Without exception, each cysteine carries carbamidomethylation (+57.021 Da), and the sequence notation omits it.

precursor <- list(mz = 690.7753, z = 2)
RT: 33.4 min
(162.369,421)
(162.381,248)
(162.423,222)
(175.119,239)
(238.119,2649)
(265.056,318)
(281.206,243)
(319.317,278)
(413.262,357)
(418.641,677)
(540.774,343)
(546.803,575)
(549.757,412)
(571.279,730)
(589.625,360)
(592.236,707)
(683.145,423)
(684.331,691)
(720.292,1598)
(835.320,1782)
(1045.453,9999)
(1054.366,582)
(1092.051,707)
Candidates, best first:
1. S(+79.97)PAPLDQPCCR	secure
Precursor error: -0.2 ppm | Bond coverage: 6 of 10 | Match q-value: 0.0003 | Neutral mass: 1379.536 Da
Assignments:
(162.369,421) = unknown
(162.381,248) = unknown
(162.423,222) = unknown
(175.119,239) = y1
(238.119,2649) = b3-H3PO4
(265.056,318) = b2
(281.206,243) = unknown
(319.317,278) = unknown
(413.262,357) = unknown
(418.641,677) = unknown
(540.774,343) = unknown
(546.803,575) = unknown
(549.757,412) = unknown
(571.279,730) = unknown
(589.625,360) = unknown
(592.236,707) = y4
(683.145,423) = unknown
(684.331,691) = unknown
(720.292,1598) = y5
(835.320,1782) = y6
(1045.453,9999) = y8
(1054.366,582) = unknown
(1092.051,707) = unknown

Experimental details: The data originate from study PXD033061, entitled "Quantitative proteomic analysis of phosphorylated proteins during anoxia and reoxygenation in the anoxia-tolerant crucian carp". Source species: Carassius carassius. The digestion used trypsin. Recorded on Q Exactive.